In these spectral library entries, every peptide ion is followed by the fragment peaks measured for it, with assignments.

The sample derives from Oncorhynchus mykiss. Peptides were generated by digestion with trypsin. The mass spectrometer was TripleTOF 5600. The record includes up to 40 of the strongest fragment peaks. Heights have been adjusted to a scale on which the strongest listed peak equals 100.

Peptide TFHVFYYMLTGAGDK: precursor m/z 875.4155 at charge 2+
209.141[34%] 230.128[17%] 251.149[22%] 286.128[17%] 288.213[17%]
316.136[22%] 319.161[22%] [y3] 366.193[22%] 368.169[17%] [b3-H2O] 386.179[100%] [b3]
447.239[22%] 458.175[17%] [int(YYM)] 461.238[22%] 468.255[17%] 485.252[44%] [b4]
516.221[17%] 530.265[24%] [y6-H2O] 548.261[17%] [y6] 562.226[17%] 632.315[17%] [b5]
661.353[30%] [y7] 695.351[22%] 710.314[22%] 710.365[18%] 719.360[17%]
772.360[17%] 792.401[33%] [y8] 833.379[17%] 928.481[22%] 956.468[22%]
958.456[22%] [b7] 988.454[17%] 1021.527[17%] 1046.534[17%] 1076.542[17%]
1082.409[17%] 1118.506[39%] [y10] 1265.591[62%] [y11] 1364.664[17%] [y12] 1501.720[22%] [y13]
Estimated confidence: 99%

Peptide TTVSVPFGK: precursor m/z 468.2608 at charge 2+
200.194[2%] 201.122[13%] [int(TV)] 203.105[20%] [b2] 204.101[3%] 204.135[15%] [y2]
209.108[2%] 217.129[7%] 233.159[5%] 244.166[5%] 245.126[3%]
270.149[5%] 284.161[18%] [b3-H2O] 302.149[10%] [int(PFG)] 351.204[9%] [y3] 361.186[7%]
365.224[6%] 419.240[7%] 424.197[6%] 448.251[100%] [y4] 492.272[6%]
538.266[6%] 547.321[21%] [y5] 569.296[6%] 597.261[4%] 607.338[7%]
634.353[88%] [y6] 674.349[3%] 678.391[4%] 706.397[7%] 707.385[9%]
721.410[3%] 722.411[3%] 733.423[85%] [y7] 780.486[3%] 790.414[3%]
822.420[5%] 834.476[9%] [y8] 844.465[3%] 873.484[29%] 917.497[7%]
Estimated confidence: 99%